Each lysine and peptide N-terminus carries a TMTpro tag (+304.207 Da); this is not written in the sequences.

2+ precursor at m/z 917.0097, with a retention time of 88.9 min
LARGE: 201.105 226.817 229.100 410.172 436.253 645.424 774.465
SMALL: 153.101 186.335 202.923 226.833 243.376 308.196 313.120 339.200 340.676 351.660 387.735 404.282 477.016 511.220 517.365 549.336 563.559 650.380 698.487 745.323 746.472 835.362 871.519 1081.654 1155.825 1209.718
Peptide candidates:
  VLQEPPLQLTPMY (confidence 99%)
Modifications: only the fixed ones; Elemental formula: C79[13C]7H138N16[15N]2O23S; Monoisotopic mass: 1832.0078 Da; Precursor error: -1.6 ppm; Explained intensity: 66%; Backbone bonds with an ion: 10 of 12; Measured neutral mass: 1832.005 Da; Order taken from the database: P6-L7, M12-Y13
Peak annotations:
313.120,y2
410.172,y3
511.220,y4
404.282,b1
517.365,b2
645.424,b3
774.465,b4
871.519,b5
1081.654,b7
1209.718,b8
746.472,a4
201.105,internal-PM-28
229.100,internal-PM
308.196,internal-PPL
339.200,internal-PLQ
436.253,internal-PPLQ
549.336,internal-PPLQL
650.380,internal-PPLQLT

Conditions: Digestion enzyme: trypsin. Instrument used: Orbitrap Fusion Lumos.